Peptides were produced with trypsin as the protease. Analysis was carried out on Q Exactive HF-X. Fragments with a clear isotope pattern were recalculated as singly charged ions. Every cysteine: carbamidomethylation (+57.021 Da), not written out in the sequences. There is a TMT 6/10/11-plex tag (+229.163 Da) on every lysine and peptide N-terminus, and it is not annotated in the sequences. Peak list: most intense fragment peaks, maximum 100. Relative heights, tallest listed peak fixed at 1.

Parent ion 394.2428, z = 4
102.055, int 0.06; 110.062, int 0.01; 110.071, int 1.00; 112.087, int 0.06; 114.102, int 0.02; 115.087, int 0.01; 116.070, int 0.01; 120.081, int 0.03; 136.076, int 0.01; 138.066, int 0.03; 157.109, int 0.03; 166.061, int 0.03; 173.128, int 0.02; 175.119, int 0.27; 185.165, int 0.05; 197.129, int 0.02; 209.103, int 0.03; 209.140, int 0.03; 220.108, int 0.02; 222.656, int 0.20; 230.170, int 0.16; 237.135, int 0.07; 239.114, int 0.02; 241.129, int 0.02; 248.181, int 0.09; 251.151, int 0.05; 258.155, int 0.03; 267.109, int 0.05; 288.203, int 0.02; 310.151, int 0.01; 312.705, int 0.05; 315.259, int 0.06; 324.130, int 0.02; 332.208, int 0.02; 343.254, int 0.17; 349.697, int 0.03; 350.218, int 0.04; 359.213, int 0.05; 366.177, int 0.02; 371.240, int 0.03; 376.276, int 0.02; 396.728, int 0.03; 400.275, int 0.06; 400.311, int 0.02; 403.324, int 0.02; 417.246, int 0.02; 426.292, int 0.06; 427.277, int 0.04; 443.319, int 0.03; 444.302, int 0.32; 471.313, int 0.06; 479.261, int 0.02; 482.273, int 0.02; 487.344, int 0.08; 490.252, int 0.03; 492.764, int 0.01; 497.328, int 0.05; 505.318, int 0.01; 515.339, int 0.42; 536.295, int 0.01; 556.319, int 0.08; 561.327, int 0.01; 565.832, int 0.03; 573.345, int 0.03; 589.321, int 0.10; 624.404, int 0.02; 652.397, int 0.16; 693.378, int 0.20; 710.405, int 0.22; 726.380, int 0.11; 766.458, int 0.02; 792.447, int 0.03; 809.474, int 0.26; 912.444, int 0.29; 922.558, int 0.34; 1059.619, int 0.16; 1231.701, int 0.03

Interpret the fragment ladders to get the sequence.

Precursor (4+) at m/z 394.2428: neutral mass 1572.942 Da.

y-ion ladder, read starting at the C-terminus, from H2O plus a proton (19.018):
y1 175.119: +156.101 = R
y ion 573.345: +398.226 = a gap that this step does not resolve
y ion 710.405: +137.060 = H
y ion 809.474: +99.069 = V
y ion 922.558: +113.084 = L/I
y ion 1059.619: +137.061 = H
y ion 1231.701: +172.082 = a gap that fits A + T (order open)
From: last y ion; to: whole peptide (MH+); difference: 342.25 = L/I with the terminal +229.16

Reading from the N-terminal end, the b series starts at a proton (1.007):
b1 343.254: +342.247 = L/I with the terminal +229.16
b2 444.302: +101.048 = T
b3 515.339: +71.037 = A
b4 652.397: +137.058 = H

That gives LTAHLVH[398.226]R; these steps do not settle the rest. Leu and Ile weigh the same, so both are written L.

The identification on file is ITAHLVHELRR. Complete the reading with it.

- ELR: calculated 398.228, observed 398.226
Calculated mass 1572.942 Da; observed 1572.942 Da.

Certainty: high, 99%
Peak assignments: {"E immonium": 102.055, "H immonium": 110.071, "R-NH3 immonium": 112.087, "y1-H2O": 157.109, "y1": 175.119, "internal AH": 209.103, "internal VH-CO": 209.140, "y3 2+": 222.656, "whole tag": 230.170, "internal VH": 237.135, "internal HE-CO": 239.114, "internal HL": 251.151, "internal HE": 267.109, "internal TAH": 310.151, "a1": 315.259, "b1": 343.254, "internal HLV": 350.218, "internal VHE": 366.177, "y6-NH3 2+": 396.728, "b2-H2O": 426.292, "y3-NH3": 427.277, "b2": 444.302, "internal LVHE": 479.261, "a3": 487.344, "b3-H2O": 497.328, "b3": 515.339, "internal HELR": 536.295, "y4-NH3": 556.319, "b8 2+": 565.832, "y4": 573.345, "a4": 624.404, "b4": 652.397, "y5-NH3": 693.378, "y5": 710.405, "y6-NH3": 792.447, "y6": 809.474, "y7": 922.558, "y8": 1059.619, "y10": 1231.701}